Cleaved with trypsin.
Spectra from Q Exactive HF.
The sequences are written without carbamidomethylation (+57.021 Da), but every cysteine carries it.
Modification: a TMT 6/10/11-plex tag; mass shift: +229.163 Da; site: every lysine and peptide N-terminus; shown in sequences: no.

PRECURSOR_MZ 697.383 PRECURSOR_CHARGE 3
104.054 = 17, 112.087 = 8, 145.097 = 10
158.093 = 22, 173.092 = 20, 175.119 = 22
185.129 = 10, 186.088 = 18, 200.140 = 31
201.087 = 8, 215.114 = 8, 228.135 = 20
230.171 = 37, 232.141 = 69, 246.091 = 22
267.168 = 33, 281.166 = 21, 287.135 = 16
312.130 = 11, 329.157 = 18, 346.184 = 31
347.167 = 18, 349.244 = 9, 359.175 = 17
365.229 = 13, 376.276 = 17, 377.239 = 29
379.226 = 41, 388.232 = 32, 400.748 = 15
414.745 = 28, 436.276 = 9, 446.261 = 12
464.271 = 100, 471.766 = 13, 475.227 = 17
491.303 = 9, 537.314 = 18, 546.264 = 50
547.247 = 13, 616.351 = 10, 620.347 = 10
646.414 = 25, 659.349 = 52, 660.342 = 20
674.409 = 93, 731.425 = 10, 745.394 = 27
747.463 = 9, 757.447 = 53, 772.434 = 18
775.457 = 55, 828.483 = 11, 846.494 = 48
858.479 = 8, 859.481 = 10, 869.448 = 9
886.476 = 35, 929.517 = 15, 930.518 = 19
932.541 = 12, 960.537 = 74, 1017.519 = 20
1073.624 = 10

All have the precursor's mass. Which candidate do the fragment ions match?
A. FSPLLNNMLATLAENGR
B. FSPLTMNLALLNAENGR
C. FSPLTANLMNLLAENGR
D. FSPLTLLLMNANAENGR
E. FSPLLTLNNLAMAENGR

C = FSPLTANLMNLLAENGR.

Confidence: 99%
Ion assignments:
175.119  y1
232.141  y2
346.184  y3
475.227  y4
546.264  y5
659.349  y6
772.434  y7
886.476  y8
1017.519  y9
377.239  b1
464.271  b2
674.409  b4
775.457  b5
846.494  b6
960.537  b7
1073.624  b8
158.093  y1-NH3
215.114  y2-NH3
329.157  y3-NH3
869.448  y8-NH3
446.261  b2-H2O
757.447  b5-H2O
828.483  b6-H2O
349.244  a1
436.276  a2
646.414  a4
747.463  a5
932.541  a7
145.097  int TA-CO
173.092  int TA
185.129  int LA
186.088  int AN
200.140  int NL-CO
201.087  int AE
228.135  int NL
246.091  int MN
287.135  int TAN
359.175  int NLM
104.054  M immonium
112.087  R-NH3 immonium
230.171  tag ion
Likely co-fragmented peptide: SLADELALVDVLEDK [z=3] - y1 376.276, y2 491.303, b4 616.351, y3 620.347, b5 745.394, b6 858.479, b7 929.517